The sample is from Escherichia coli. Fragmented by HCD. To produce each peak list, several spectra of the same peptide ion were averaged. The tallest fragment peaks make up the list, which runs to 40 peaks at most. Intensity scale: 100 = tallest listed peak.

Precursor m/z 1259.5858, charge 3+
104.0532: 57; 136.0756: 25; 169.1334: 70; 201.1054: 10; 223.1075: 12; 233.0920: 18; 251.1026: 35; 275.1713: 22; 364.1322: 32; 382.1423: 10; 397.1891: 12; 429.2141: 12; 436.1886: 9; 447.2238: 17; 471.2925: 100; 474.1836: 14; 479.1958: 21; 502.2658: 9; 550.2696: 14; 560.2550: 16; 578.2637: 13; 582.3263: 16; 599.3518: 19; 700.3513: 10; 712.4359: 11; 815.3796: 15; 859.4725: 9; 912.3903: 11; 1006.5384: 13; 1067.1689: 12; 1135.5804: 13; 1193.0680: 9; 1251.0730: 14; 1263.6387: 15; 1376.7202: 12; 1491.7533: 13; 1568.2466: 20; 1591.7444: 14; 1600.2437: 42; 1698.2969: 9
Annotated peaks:
m/z 275.1713: y3
m/z 471.2925: y5
m/z 599.3518: y6
m/z 712.4359: y7
m/z 859.4725: y8
m/z 1006.5384: y9
m/z 1135.5804: y10
m/z 1263.6387: y11
m/z 1376.7202: y12
m/z 1491.7533: y13
m/z 1193.0680: y22++
m/z 1600.2437: y29++
m/z 1698.2969: y31++
m/z 251.1026: b2
m/z 382.1423: b3
m/z 479.1958: b4
m/z 578.2637: b5
m/z 582.3263: y6-NH3
m/z 1568.2466: y29-CH4SO++
m/z 1591.7444: y29-NH3++
m/z 233.0920: b2-H2O
m/z 364.1322: b3-H2O
m/z 560.2550: b5-H2O
m/z 223.1075: a2
m/z 550.2696: a5
m/z 474.1836: int PMMN
m/z 700.3513: int PMMNII
m/z 104.0532: M immonium
m/z 136.0756: Y immonium
Peptide call: YSMPVPMMNIIN(deam)GGEHADNNVDIQEFM(ox)IQPVGAK [0.75]; alternatively YSMPVPMMN(deam)IINGGEHADNNVDIQEFM(ox)IQPVGAK [0.15]; alternatively something else [0.10]
The fragments leave the site open.
Protein match: Enolase (eno, P0A6P9)
Organism: Escherichia coli